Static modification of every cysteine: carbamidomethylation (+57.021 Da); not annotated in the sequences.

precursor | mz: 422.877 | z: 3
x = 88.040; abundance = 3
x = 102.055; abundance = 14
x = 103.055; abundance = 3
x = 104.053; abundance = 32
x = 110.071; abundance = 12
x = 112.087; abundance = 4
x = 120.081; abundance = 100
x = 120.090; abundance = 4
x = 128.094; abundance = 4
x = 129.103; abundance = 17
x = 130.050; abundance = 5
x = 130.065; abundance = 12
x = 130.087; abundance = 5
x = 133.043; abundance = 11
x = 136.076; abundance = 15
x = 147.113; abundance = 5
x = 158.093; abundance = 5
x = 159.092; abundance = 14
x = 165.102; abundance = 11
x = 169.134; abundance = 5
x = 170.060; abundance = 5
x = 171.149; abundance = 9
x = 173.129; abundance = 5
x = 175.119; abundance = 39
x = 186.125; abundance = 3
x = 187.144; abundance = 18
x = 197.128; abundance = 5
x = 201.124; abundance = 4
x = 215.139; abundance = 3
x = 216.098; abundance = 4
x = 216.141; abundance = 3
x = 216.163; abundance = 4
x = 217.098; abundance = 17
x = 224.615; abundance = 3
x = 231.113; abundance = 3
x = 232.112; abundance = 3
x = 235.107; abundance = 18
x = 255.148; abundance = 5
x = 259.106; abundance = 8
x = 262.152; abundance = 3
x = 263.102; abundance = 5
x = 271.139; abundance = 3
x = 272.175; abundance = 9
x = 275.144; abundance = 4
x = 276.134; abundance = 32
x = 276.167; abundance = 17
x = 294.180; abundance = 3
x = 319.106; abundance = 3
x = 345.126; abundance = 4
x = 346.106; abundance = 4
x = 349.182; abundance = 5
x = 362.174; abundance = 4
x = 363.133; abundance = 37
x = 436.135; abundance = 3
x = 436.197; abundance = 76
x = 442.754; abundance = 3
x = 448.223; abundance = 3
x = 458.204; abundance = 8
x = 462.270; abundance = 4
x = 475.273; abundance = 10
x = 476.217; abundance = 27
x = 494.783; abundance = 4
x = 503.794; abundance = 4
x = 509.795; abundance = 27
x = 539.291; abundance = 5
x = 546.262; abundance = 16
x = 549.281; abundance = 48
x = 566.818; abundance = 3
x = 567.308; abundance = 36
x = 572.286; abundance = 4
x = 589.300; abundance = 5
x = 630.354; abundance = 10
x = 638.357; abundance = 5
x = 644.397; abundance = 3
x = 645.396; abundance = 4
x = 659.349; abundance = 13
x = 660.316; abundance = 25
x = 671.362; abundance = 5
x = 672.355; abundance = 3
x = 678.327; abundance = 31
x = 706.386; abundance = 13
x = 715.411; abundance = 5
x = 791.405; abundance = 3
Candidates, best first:
  NTM[Oxidation]ILEICTR 0.99
Elemental formula: C51H91N15O18S2
Monoisotopic mass: 1265.6108 Da
Bonds covered: 8 of 9
Source protein: Complement C3 (C3, P01024)
Protein positions: 1382-1391
Species: Homo sapiens
Measured neutral mass: 1265.609 Da
Order taken from the database: N1-T2
Peak assignments:
| m/z | ion |
|---|---|
| 102.055 | imm(E) |
| 104.053 | imm(M) |
| 112.087 | imm(R-NH3) |
| 133.043 | imm(C(cam)) |
| 158.093 | y1-NH3 |
| 175.119 | y1 |
| 216.098 | b2 |
| 275.144 | y4(2+) |
| 276.167 | y2 |
| 345.126 | b3-H2O |
| 346.106 | b3-NH3 |
| 362.174 | internal TM[Oxidation]I |
| 363.133 | b3 |
| 436.197 | y3 |
| 448.223 | a4 |
| 458.204 | b4-H2O |
| 476.217 | b4 |
| 549.281 | y4 |
| 589.300 | b5 |
| 660.316 | y5-H2O |
| 678.327 | y5 |
| 791.405 | y6 |

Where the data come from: Source organism: Homo sapiens. Conditions of this sample: material: depleted plasma; time: baseline; treatment: none (pre-treatment); clinical group: axial spondyloarthritis, non-responder. Proteolytic enzyme: trypsin. Source instrument: Q Exactive HF.